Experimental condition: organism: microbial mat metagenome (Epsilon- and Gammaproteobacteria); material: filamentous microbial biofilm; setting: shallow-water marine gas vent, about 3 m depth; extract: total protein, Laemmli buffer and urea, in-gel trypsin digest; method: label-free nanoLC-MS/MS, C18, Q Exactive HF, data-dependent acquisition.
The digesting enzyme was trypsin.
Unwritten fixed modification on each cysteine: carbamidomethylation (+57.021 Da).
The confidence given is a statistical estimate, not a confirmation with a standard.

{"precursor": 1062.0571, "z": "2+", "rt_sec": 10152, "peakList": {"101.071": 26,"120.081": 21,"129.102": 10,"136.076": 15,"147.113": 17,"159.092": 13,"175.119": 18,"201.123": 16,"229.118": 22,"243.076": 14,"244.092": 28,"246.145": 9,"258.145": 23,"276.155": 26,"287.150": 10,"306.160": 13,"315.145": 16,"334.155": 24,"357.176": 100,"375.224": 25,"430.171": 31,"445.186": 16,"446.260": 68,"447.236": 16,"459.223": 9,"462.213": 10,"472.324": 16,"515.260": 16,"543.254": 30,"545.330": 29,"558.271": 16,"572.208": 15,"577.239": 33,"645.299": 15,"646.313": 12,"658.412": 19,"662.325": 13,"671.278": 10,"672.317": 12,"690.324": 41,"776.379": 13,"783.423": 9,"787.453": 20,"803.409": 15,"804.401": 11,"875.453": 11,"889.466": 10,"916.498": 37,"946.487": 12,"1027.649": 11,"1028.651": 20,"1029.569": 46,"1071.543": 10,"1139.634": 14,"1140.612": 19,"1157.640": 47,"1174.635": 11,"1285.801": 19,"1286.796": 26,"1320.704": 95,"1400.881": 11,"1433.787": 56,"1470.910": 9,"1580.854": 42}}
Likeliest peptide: IDQWFLYQLEELVAVEK
Chance of being right: 99%
Mods: none; Elemental formula: C101H151N21O29; Calculated monoisotopic mass: 2122.0987 Da; Matched intensity: 75%; Bonds covered: 14 of 16; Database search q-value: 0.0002; Observed mass: 2122.100 Da
Peak labels:
* 101.071 = immonium Q
* 120.081 = immonium F
* 129.102 = y1-H2O
* 136.076 = immonium Y
* 147.113 = y1
* 159.092 = immonium W
* 201.123 = a2
* 229.118 = b2
* 244.092 = internal-DQ
* 258.145 = y2-H2O
* 276.155 = y2
* 287.150 = internal-QW-CO
* 306.160 = internal-WF-CO
* 315.145 = internal-QW
* 334.155 = internal-WF
* 357.176 = b3
* 375.224 = y3
* 430.171 = internal-DQW
* 446.260 = y4
* 447.236 = internal-WFL
* 462.213 = internal-QWF
* 515.260 = a4
* 543.254 = b4
* 545.330 = y5
* 577.239 = internal-DQWF
* 658.412 = y6
* 662.325 = a5
* 672.317 = b5-H2O
* 690.324 = b5
* 787.453 = y7
* 803.409 = b6
* 875.453 = y14-NH3^2
* 916.498 = y8
* 1139.634 = y10-H2O
* 1140.612 = y10-NH3
* 1157.640 = y10
* 1320.704 = y11
* 1433.787 = y12
* 1580.854 = y13